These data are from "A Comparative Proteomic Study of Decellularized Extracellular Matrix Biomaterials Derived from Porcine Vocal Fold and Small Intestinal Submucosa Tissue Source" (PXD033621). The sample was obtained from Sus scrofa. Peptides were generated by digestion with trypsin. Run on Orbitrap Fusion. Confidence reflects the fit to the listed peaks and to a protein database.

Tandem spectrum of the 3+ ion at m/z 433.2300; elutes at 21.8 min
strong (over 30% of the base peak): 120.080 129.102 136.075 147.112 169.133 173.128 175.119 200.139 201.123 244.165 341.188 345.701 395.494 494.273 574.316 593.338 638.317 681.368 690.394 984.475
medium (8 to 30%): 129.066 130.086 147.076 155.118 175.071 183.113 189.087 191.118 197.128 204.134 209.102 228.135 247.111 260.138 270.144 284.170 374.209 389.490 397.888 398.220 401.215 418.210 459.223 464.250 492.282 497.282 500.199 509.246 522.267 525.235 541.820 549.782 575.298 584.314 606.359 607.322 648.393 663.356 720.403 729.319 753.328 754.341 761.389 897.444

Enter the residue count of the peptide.
Length: 13 residues.

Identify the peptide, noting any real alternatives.
ISLSSEPSGGVHK
Assignment confidence: 0.99

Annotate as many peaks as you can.
y1-H2O+: 129.102
y1-NH3+: 130.086
y1+: 147.112
a2+: 173.128
b2-H2O+: 183.113
b2+: 201.123
y2+: 284.170
y7++: 341.188
y5+: 497.282
y6+: 584.314
y7-H2O+: 663.356
y7+: 681.368
y9+: 897.444
y10+: 984.475

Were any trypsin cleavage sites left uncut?
Zero.

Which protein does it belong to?
Alpha-1,4 glucan phosphorylase (A0A4X1SEW9), residues 835 to 847; the same sequence is also encoded elsewhere (other genes: 15).

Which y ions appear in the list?
y1, y2, y5, y6, y7, y9 and y10.

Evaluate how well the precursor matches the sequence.
Calculated m/z: 433.2297; error: +0.6 ppm.